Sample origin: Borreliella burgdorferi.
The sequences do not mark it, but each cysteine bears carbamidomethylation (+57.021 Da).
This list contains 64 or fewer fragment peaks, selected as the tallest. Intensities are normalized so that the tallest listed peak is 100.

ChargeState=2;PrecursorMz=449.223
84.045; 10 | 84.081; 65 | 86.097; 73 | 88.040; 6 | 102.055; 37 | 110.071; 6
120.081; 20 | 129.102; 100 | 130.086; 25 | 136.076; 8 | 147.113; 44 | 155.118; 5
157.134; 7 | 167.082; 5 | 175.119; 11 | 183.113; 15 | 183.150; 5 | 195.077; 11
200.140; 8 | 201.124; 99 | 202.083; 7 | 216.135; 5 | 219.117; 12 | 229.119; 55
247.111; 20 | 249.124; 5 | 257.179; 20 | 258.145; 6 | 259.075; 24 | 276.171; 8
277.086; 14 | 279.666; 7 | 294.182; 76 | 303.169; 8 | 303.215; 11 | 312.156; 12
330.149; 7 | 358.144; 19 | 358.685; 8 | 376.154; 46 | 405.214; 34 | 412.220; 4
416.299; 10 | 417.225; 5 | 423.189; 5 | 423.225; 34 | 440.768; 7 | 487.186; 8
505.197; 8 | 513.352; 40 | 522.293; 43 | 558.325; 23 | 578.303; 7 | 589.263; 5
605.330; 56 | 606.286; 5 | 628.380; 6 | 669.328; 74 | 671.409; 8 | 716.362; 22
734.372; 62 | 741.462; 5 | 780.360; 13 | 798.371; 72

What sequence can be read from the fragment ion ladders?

From precursor m/z 449.223 and charge 2+, the neutral mass comes to 896.431 Da.

Here is the y series, read from the C-terminus and starting from water plus a proton (19.018):
y1 147.113: +128.095 = K
y2 294.182: +147.069 = F
y3 423.225: +129.043 = E
y4 522.293: +99.068 = V
y5 669.328: +147.035 = M(+15.99)
y6 798.371: +129.043 = E
Mass difference, last y ion to MH+: 99.07 = V

b ladder (N-terminus first), start = proton (1.007):
b2 229.119: +228.112 = tentatively D + L/I, or E + V, or M + P, order unknown
b3 376.154: +147.035 = M(+15.99)

Peptide matched to the spectrum: VEM(+15.99)VEFK, computed mass 896.431 Da.

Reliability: 99%
Peak assignments: 147.11: y1; 294.18: y2; 423.23: y3; 522.29: y4; 669.33: y5; 798.37: y6; 229.12: b2; 376.15: b3; 129.10: y1-H2O; 130.09: y1-NH3; 276.17: y2-H2O; 405.21: y3-H2O; 605.33: y5-CH4SO; 734.37: y6-CH4SO; 780.36: y6-H2O; 312.16: b3-CH4SO; 358.14: b3-H2O; 201.12: a2; 417.23: precursor-CH4SO^2+; 219.12: internal M(+15.99)V-CO; 247.11: internal M(+15.99)V; 259.08: internal EM(+15.99)-H2O; 277.09: internal EM(+15.99); 505.20: internal EM(+15.99)VE; 84.05: E-H2O immonium; 84.08: K-NH3 immonium; 102.06: E immonium; 120.08: F immonium